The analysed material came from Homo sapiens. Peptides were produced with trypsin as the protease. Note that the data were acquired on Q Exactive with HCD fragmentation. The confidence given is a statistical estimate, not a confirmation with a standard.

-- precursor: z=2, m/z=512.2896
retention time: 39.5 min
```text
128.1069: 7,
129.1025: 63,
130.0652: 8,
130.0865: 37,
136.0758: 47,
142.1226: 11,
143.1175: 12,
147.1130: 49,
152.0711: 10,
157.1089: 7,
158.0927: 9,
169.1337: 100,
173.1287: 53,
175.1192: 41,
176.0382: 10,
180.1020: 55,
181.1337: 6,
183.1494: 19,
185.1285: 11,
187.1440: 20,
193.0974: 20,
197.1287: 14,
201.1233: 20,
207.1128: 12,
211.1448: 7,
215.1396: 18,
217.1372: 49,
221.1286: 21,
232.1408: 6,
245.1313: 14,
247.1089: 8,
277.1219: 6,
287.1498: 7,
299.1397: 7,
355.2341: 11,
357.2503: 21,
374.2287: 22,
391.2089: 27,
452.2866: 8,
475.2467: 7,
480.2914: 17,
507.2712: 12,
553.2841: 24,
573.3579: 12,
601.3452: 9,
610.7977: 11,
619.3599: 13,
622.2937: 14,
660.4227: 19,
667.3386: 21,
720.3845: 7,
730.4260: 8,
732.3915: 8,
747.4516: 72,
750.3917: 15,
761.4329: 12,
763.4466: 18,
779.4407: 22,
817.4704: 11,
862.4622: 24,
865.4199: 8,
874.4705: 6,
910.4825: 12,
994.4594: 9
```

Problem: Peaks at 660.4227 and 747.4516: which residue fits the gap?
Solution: Gap of 87.0289 observed, consistent with residue mass 87.0320 for serine (S).

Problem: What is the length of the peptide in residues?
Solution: 8 amino acid residues.

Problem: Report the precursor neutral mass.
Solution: From (m/z − 1.00728) × 2 we get 1022.565 Da.

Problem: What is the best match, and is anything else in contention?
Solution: LM[Dioxidation]SFRPIK - high, 90%

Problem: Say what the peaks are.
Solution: {"147.11": "y1", "357.25": "y3", "660.42": "y5", "747.45": "y6", "374.23": "y6^2", "910.48": "y7", "277.12": "b2", "129.10": "y1-H2O", "130.09": "y1-NH3", "730.43": "y6-NH3"}

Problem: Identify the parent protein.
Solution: Beta-crystallin B1 (CRYBB1, P53674), residues 136 to 143.